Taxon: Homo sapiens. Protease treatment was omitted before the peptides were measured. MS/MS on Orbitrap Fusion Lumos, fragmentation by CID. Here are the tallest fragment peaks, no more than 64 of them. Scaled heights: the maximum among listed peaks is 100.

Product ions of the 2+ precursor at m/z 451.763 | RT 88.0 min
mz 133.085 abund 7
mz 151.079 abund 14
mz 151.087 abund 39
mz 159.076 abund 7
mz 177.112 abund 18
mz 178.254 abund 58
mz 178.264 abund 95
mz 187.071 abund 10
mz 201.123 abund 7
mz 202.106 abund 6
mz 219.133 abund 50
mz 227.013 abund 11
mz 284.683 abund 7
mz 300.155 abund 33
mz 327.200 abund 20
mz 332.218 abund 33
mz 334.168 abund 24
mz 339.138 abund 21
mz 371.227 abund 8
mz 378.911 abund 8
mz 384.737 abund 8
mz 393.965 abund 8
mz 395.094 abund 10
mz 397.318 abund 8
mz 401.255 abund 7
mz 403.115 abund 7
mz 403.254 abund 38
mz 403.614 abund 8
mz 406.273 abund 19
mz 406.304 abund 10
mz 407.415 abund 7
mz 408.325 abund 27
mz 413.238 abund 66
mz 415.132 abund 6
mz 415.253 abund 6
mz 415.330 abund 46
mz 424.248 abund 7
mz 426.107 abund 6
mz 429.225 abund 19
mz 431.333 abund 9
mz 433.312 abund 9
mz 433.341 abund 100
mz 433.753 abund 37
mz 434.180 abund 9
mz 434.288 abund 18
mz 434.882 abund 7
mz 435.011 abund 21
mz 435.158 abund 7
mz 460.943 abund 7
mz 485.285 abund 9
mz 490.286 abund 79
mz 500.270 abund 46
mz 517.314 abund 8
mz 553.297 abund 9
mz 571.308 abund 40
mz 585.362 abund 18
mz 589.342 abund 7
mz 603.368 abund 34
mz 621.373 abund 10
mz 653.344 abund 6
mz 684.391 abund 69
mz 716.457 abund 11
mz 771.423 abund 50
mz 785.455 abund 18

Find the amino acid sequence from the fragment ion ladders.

Precursor m/z = 451.763, charge = 2+, neutral mass = 901.511 Da.

y series, reading in from the C-terminus, initial value water plus a proton (19.018):
y2 219.133: +200.115 = maybe L/I + S, or T + V; order not shown
y3 332.218: +113.085 = L/I
y4 403.254: +71.036 = A
y5 490.286: +87.032 = S
y6 603.368: +113.082 = L/I
y7 716.457: +113.089 = L/I
MH+ - last y ion: 186.06 = maybe W, or A + D, or E + G; order not shown

b ladder, starting at 1.007 for a proton, read from the N-terminus:
b? 187.071: +186.064 = maybe W, or A + D, or E + G; order not shown
b? 300.155: +113.084 = L/I
b? 413.238: +113.083 = L/I
b? 500.270: +87.032 = S
b? 571.308: +71.038 = A
b? 684.391: +113.083 = L/I
b? 771.423: +87.032 = S
Taking water and the last b ion from MH+ leaves 113.09 = L/I

Partial sequence: [gap 186.064]LLSALSL. I and L are not distinguished.

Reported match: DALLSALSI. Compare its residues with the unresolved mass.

186.064 Da is DA, whose residues add up to 186.064.
The peptide's calculated mass is 901.512 Da.

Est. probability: 99%
Fragment assignments: a2 159.076, b2 187.071, y2-18 201.123, y2 219.133, b3 300.155, y3 332.218, y4 403.254, b4 413.238, y5 490.286, b5 500.270, b6-18 553.297, b6 571.308, y6-18 585.362, y6 603.368, b7 684.391, y7 716.457, b8 771.423